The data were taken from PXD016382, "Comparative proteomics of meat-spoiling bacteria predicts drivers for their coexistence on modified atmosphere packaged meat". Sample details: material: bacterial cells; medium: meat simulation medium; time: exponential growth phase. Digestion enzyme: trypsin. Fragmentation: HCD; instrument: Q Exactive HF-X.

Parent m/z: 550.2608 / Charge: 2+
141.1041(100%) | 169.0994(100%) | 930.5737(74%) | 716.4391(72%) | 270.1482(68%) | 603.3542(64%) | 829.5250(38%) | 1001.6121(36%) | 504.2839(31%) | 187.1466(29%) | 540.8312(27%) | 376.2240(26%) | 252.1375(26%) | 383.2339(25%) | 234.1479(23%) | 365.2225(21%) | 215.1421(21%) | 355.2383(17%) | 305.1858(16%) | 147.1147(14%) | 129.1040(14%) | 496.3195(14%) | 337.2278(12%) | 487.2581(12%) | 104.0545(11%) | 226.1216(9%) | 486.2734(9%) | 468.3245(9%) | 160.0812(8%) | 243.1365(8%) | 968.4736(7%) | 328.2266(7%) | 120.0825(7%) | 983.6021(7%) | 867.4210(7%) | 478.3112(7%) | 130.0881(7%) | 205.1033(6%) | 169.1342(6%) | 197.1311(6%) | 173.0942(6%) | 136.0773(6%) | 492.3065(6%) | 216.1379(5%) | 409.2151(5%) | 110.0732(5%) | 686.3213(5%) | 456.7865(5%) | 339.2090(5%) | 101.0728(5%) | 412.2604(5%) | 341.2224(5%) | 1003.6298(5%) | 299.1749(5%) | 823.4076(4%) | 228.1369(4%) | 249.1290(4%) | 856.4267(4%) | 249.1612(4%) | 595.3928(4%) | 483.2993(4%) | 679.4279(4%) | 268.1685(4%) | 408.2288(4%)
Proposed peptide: MTDTEIFDK
Estimated confidence: high
Modifications: none | Chemical formula: C47H74N10O18S | Monoisotopic mass: 1098.4903 Da | Precursor mass error: +15.2 ppm | Intensity explained: 10% | Cleavages seen: 4 of 8 | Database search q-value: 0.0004 | Order not shown by the fragments: D3-I6, F7-D8
Peak annotations: immonium M (104.05) | immonium F (120.08) | y1-H2O (129.10) | y1-NH3 (130.09) | y1 (147.11) | a2 (205.10) | y3 (409.22) | y4-H2O (504.28) | y7 (867.42) | y8 (968.47)